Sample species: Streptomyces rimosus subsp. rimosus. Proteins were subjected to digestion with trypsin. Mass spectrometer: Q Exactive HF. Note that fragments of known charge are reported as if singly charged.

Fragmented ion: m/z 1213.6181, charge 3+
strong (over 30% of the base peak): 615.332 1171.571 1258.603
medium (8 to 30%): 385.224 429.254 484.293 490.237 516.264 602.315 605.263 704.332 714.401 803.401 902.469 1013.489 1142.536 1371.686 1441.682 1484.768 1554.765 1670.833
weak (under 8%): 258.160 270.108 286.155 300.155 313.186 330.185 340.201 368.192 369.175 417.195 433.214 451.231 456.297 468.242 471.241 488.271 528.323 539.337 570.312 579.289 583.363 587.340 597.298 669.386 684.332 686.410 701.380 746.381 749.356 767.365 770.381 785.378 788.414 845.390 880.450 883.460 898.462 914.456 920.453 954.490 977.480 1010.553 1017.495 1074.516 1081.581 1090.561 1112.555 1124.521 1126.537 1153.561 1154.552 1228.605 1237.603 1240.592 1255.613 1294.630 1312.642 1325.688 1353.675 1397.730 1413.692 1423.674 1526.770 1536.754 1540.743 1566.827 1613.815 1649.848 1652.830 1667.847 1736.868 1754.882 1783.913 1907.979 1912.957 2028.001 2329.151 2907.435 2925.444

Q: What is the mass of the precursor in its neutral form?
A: Taking the proton mass 1.00728 off the m/z and then multiplying by 3 gives 3637.832 Da.

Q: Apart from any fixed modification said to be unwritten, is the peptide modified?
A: No, there is none to report.

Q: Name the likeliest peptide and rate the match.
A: VVWVMVPAGAATQSTIDELGELLSPGDVVVDGGNSR
Confidence in the match: 98%

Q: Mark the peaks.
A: y4 = 433.214, y5 = 490.237, y6 = 605.263, y7 = 704.332, y8 = 803.401, y9 = 902.469, y10 = 1017.495, y11 = 1074.516, y12 = 1171.571, y13 = 1258.603, y14 = 1371.686, y15 = 1484.768, y16 = 1613.815, y17 = 1670.833, y18 = 1783.913, y19 = 1912.957, y20 = 2028.001, y23 = 2329.151, y30 = 2925.444, b3 = 385.224, b4 = 484.293, b5 = 615.332, b6 = 714.401, b10 = 1010.553, b11 = 1081.581, b14 = 1397.730, y12-H2O = 1153.561, y12-NH3 = 1154.552, y13-H2O = 1240.592, y14-H2O = 1353.675, y17-H2O = 1652.830, y18-H2O^2 = 883.460, y22-H2O^2 = 1112.555, y30-H2O = 2907.435, a4 = 456.297, a5 = 587.340, a6 = 686.410, internal VW-CO = 258.160, internal PGD = 270.108, internal VW = 286.155, internal ELG = 300.155, internal VMV = 330.185, internal PAGAA = 368.192, internal PGDV = 369.175, internal WVM = 417.195, internal PGDVV = 468.242, internal IDEL = 471.241, internal VWVM = 516.264

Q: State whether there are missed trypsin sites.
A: No missed sites.